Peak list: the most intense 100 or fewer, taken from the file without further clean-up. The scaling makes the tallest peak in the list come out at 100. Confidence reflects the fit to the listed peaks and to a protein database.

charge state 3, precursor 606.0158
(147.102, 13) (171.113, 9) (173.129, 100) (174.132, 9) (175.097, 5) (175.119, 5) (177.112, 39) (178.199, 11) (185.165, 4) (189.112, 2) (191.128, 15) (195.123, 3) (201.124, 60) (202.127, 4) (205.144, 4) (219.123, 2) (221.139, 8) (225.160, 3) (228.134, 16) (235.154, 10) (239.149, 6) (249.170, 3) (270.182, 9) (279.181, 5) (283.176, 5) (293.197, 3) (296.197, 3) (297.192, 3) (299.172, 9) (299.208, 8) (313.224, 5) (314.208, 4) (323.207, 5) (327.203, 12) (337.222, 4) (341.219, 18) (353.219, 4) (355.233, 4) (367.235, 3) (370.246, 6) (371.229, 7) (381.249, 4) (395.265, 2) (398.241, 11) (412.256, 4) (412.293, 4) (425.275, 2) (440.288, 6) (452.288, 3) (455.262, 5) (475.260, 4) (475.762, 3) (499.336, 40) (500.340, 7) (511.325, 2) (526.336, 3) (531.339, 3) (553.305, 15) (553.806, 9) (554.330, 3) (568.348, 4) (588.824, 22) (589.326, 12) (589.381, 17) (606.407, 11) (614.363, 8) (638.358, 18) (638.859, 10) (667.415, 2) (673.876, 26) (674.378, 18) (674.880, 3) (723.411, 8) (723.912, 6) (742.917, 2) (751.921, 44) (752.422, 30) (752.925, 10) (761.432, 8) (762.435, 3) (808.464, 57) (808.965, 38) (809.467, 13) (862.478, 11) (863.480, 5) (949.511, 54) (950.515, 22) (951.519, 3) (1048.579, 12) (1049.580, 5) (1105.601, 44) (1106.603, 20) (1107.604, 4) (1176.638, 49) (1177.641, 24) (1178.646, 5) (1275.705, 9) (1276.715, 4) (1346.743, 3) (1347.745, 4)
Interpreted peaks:
* 175.119 = y1
* 499.336 = y4
* 614.363 = y5
* 761.432 = y6
* 862.478 = y7
* 949.511 = y8
* 475.260 = y8(2+)
* 1048.579 = y9
* 1105.601 = y10
* 553.305 = y10(2+)
* 1176.638 = y11
* 588.824 = y11(2+)
* 1275.705 = y12
* 638.358 = y12(2+)
* 1346.743 = y13
* 673.876 = y13(2+)
* 723.411 = y14(2+)
* 751.921 = y15(2+)
* 808.464 = y16(2+)
* 201.124 = b2
* 314.208 = b3
* 371.229 = b4
* 299.172 = y5-NH3(2+)
* 742.917 = y15-H2O(2+)
* 296.197 = b3-H2O
* 353.219 = b4-H2O
* 452.288 = b5-H2O
* 173.129 = a2
* 171.113 = int. IG
* 228.134 = int. GVA
* 270.182 = int. VIG
* 327.203 = int. GVAV
* 341.219 = int. IGVA
* 174.132 = a2 isotope
* 202.127 = b2 isotope
* 475.762 = y8(2+) isotope
* 500.340 = y4 isotope
* 553.806 = y10(2+) isotope
* 589.326 = y11(2+) isotope
* 638.859 = y12(2+) isotope
* 674.378 = y13(2+) isotope
* 674.880 = y13(2+) 2nd isotope
* 723.912 = y14(2+) isotope
* 752.422 = y15(2+) isotope
* 752.925 = y15(2+) 2nd isotope
* 762.435 = y6 isotope
* 808.965 = y16(2+) isotope
* 809.467 = y16(2+) 2nd isotope
* 863.480 = y7 isotope
* 950.515 = y8 isotope
* 951.519 = y8 2nd isotope
* 1049.580 = y9 isotope
* 1106.603 = y10 isotope
* 1107.604 = y10 2nd isotope
* 1177.641 = y11 isotope
* 1178.646 = y11 2nd isotope
* 1276.715 = y12 isotope
* 1347.745 = y13 isotope
Best match: TVIGVAVAGVSTFDPVKR [0.99]
Modified residues: none
Formula: C82H138N22O24
Theoretical neutral mass: 1815.0254 Da
Share of listed intensity explained: 78%
Backbone bonds with an ion: 14 of 17
Precursor neutral mass: 1815.026 Da
Order taken from the database: T1-V2, P15-K17

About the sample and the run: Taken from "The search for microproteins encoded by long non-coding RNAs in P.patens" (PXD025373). The sample originates from Physcomitrium patens. Recorded for this sample: material: gametophore; extract: endogenous peptides. The peptides were not produced by a protease digestion step. Setup: Q Exactive HF, HCD.